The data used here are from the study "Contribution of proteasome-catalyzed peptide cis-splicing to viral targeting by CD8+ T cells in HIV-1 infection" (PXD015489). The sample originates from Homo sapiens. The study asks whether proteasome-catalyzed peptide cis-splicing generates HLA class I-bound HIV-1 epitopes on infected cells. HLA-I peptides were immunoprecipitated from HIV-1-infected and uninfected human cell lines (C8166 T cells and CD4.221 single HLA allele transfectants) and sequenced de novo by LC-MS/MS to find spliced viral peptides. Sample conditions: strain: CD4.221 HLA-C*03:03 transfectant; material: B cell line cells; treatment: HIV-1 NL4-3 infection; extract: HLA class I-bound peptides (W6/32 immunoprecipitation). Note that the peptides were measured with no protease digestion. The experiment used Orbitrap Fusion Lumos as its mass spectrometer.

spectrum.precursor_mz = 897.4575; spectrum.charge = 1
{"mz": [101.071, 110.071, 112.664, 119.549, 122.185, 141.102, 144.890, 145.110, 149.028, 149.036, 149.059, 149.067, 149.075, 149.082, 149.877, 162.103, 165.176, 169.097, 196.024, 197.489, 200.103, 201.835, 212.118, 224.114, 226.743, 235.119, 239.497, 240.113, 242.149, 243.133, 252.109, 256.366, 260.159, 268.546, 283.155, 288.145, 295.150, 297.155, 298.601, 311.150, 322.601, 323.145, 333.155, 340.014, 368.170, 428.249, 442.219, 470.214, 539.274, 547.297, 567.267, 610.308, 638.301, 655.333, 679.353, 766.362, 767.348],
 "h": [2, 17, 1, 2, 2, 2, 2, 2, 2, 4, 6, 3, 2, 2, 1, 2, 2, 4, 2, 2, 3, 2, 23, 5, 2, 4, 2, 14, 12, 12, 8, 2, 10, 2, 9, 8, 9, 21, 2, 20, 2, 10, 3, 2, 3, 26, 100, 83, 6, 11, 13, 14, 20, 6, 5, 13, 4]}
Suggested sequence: FAGGHPAQL (0.99)
Theoretical neutral mass: 896.4505 Da
Mass error: -0.3 ppm
Explained intensity: 66%
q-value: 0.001
Protein: Transcription factor JunB (JUNB, P17275)
Protein positions: 222-230
Organism: Homo sapiens
Measured neutral mass: 896.450 Da
Order not fixed by the main ion series: F1-A2
Annotated peaks: imm(Q) (101.071); imm(H) (110.071); y2-H2O (242.149); int. GGH (252.109); y2 (260.159); int. PAQ (297.155); int. AGGH (323.145); b4 (333.155); y4 (428.249); a5 (442.219); b5 (470.214); a6 (539.274); b6 (567.267); a7 (610.308); b7 (638.301); y7 (679.353); b8 (766.362)